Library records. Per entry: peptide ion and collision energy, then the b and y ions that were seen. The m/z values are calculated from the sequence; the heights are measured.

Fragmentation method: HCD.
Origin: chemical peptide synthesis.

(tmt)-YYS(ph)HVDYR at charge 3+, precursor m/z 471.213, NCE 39
556.297|0.08 "b2"
552.278|0.13 "y4"
453.209|0.18 "y3"
393.234|0.20 "b1"
345.172|0.01 "y5++"
338.182|1.00 "y2"
175.119|0.14 "y1"

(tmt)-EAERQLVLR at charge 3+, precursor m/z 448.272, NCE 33
1055.605|0.03 "b7"
956.536|0.02 "b6"
715.394|0.05 "b4"
628.414|0.36 "y5"
584.848|0.68 "b8++"
559.292|0.40 "b3"
528.306|1.00 "b7++"
500.355|0.39 "y4"
492.801|0.41 "y8++"
478.772|0.51 "b6++"
457.283|0.03 "y7++"
430.250|0.39 "b2"
422.230|0.25 "b5++"
392.761|0.47 "y6++"
387.271|0.45 "y3"
359.213|0.23 "b1"
358.200|0.53 "b4++"
288.203|0.25 "y2"
250.681|0.02 "y4++"
194.139|0.01 "y3++"
175.119|0.85 "y1"

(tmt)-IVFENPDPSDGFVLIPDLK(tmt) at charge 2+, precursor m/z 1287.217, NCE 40
1759.910|0.01 "b14"
1646.826|0.02 "b13"
1547.758|0.03 "b12"
1529.878|0.03 "y12"
1400.690|0.03 "b11"
1343.668|0.06 "b10"
1230.766|0.03 "y9"
1044.556|0.43 "b7"
1026.676|0.02 "y7"
929.529|0.04 "b6"
927.608|0.08 "y6"
832.477|0.43 "b5"
814.524|0.14 "y5"
718.434|0.47 "b4"
701.440|1.00 "y4"
604.387|0.06 "y3"
589.391|0.30 "b3"
489.360|0.68 "y2"
442.323|0.59 "b2"
376.276|0.24 "y1"
343.254|0.62 "b1"